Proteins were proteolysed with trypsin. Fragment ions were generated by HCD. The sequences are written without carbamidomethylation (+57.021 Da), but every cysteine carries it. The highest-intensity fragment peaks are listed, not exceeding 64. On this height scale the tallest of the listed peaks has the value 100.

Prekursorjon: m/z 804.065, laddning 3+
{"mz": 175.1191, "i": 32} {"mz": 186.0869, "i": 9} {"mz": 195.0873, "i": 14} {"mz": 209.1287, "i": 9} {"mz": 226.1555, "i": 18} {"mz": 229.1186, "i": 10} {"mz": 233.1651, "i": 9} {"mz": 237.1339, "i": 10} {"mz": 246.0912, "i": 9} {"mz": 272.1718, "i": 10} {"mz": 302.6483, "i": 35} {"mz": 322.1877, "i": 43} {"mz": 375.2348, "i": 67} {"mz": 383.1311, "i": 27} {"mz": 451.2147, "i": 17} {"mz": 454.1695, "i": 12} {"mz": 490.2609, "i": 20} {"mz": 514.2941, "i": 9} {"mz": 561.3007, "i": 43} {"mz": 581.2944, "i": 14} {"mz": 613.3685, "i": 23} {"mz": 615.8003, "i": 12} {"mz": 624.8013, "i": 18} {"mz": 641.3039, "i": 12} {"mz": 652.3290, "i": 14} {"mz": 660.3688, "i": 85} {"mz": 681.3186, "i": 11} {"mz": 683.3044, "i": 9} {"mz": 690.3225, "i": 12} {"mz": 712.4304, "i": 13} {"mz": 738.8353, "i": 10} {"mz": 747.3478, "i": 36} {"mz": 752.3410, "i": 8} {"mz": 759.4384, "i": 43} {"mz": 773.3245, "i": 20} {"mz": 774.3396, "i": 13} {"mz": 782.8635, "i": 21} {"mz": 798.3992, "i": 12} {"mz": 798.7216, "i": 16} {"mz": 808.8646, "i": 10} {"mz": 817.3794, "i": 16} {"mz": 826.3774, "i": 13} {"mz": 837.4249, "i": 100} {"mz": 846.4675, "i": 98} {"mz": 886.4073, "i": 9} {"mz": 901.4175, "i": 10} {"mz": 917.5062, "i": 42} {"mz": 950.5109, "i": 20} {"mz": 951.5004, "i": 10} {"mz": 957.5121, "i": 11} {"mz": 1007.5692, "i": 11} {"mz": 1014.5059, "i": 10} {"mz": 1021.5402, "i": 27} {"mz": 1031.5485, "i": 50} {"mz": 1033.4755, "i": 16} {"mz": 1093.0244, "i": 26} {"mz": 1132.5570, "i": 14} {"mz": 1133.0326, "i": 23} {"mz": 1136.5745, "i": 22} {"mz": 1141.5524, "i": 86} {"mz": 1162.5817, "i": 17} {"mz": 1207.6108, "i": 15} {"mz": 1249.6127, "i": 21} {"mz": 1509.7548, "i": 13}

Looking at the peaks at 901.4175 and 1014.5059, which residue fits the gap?
Here the gap is 113.0884, a match for leucine or isoleucine (L/I) with its residue mass of 113.0841.

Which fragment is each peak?
y1 +R (175.1191); y3 +LS (375.2348); y4 +D (490.2609); y5 +A (561.3007); y6 +V (660.3688); y7 +V (759.4384); y8 +S (846.4675); y9 +A (917.5062); y10 +N (1031.5485); y11 +M (1162.5817); y12 +S (1249.6127); y14 +LF (1509.7548); y20++ (1093.0244); y21++ +P (1141.5524); b2 +KP (226.1555); b8 (901.4175); b8++ (451.2147); b9 +L (1014.5059); b10++ +F (581.2944); b11++ +S (624.8013); b12++ +M (690.3225); b13++ +N (747.3478); b14++ +A (782.8635); b15++ +S (826.3774); y21-H2O++ (1132.5570); y21-NH3++ (1133.0326); b2-NH3 (209.1287); b11-H2O++ (615.8003); b12-H2O++ (681.3186); b13-NH3++ (738.8353); b15-H2O++ (817.3794); p-NH3+++ (798.3992); NA internal (186.0869); DL internal (229.1186); MN internal (246.0912)

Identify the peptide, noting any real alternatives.
KPGMTRDDLFSMNASVVADLSR (secure)